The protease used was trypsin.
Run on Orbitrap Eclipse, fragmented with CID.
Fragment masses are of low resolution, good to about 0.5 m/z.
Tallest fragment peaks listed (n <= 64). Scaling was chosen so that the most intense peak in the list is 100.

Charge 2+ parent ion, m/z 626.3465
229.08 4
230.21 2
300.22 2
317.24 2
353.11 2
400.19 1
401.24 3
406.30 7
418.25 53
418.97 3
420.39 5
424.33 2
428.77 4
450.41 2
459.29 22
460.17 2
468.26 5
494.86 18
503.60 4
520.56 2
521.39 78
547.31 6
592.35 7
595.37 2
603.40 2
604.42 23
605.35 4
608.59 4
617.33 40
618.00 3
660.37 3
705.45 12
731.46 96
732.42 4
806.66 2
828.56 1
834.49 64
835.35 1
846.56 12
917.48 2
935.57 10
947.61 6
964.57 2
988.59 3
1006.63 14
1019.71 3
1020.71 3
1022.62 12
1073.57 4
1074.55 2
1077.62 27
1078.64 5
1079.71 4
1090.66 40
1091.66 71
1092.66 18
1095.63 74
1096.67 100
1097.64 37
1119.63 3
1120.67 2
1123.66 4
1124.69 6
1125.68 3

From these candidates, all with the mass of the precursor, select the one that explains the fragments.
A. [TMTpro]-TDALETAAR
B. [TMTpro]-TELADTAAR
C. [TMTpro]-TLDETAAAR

Selected: A, [TMTpro]-TDALETAAR. Count of matched b and y ions: 14 for A, 9 for B and 7 for C.

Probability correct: 0.99
Ions assigned:
- y3+, 317.24
- y4+, 418.25
- y5+, 547.31
- y6+, 660.37
- y7+, 731.46
- y8+, 846.56
- b1+, 406.30
- b2+, 521.39
- b3+, 592.35
- b4+, 705.45
- b5+, 834.49
- b6+, 935.57
- b7+, 1006.63
- b8+, 1077.62
- y2-NH3+, 229.08
- y4-NH3+, 401.24
- b6-H2O+, 917.48
- b7-H2O+, 988.59
- parent-H2O++, 617.33
- y7+ isotope, 732.42
- b5+ isotope, 835.35
- b8+ isotope, 1078.64